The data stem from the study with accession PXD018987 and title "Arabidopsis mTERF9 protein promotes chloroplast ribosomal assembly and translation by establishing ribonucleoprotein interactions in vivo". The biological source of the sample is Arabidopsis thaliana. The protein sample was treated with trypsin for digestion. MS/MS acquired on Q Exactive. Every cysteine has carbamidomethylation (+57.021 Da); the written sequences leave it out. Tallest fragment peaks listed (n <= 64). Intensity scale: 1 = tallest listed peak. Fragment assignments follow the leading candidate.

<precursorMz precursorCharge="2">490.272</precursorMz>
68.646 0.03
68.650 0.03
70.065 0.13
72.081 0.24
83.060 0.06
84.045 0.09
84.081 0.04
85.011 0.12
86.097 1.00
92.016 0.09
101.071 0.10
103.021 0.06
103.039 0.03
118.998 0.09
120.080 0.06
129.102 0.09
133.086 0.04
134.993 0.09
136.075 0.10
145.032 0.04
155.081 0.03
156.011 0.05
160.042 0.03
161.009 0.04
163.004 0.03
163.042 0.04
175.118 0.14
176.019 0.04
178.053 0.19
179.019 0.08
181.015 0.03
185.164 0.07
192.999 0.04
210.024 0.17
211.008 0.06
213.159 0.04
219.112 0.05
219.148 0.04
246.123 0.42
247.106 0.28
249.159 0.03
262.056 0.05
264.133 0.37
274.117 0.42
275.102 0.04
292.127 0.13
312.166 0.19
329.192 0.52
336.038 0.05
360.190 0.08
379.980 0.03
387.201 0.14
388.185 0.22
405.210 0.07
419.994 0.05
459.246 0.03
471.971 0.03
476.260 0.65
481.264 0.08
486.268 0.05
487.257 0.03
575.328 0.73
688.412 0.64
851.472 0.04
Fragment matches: 175.118 -> y1 +R | 329.192 -> y3 +PG | 476.260 -> y4 +F | 575.328 -> y5 +V | 688.412 -> y6 +I | 851.472 -> y7 +Y | 292.127 -> b2 +QY | 405.210 -> b3 +I | 312.166 -> y3-NH3 | 274.117 -> b2-H2O | 275.102 -> b2-NH3 | 387.201 -> b3-H2O | 388.185 -> b3-NH3 | 486.268 -> b4-H2O | 487.257 -> b4-NH3 | 101.071 -> a1 | 264.133 -> a2 | 481.264 -> precursor-H2O++ | 155.081 -> internal PG | 185.164 -> internal IV-CO | 213.159 -> internal IV | 70.065 -> immonium P | 72.081 -> immonium V | 84.045 -> immonium Q-NH3 | 86.097 -> immonium L/I | 120.080 -> immonium F | 136.075 -> immonium Y
Top candidate: QYIVFPGR
How sure: 99%
Theoretical neutral mass: 978.5287 Da | Explained intensity: 70% | Cleavages seen: 6 of 7 | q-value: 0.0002 | Neutral mass: 978.529 Da